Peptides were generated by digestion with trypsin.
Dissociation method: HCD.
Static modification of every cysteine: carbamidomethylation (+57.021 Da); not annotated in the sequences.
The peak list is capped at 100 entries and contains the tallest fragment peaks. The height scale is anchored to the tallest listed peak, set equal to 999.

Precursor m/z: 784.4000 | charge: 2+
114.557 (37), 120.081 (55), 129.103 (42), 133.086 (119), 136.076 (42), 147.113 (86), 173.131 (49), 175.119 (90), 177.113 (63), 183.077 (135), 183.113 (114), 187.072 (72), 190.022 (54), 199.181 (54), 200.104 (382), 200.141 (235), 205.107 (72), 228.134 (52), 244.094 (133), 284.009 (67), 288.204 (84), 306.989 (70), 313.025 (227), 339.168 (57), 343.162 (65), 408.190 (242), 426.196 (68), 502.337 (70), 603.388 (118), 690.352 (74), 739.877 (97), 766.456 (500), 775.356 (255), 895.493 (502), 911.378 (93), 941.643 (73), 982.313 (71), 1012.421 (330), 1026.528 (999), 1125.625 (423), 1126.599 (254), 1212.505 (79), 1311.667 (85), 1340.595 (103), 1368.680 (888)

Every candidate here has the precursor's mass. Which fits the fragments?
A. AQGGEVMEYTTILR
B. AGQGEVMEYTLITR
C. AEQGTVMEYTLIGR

Answer: A
Ion types: b and y; matched: 10 for A, 7 for B and 1 for C.

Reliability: 0.99
Peak assignments:
  136.076 immonium Y
  175.119 y1
  183.077 b2-NH3
  187.072 GE internal
  200.104 b2
  244.094 GGE internal
  288.204 y2
  343.162 GGEV internal
  502.337 y4
  603.388 y5
  739.877 y13-H2O++
  766.456 y6
  895.493 y7
  1026.528 y8
  1311.667 y11
  1368.680 y12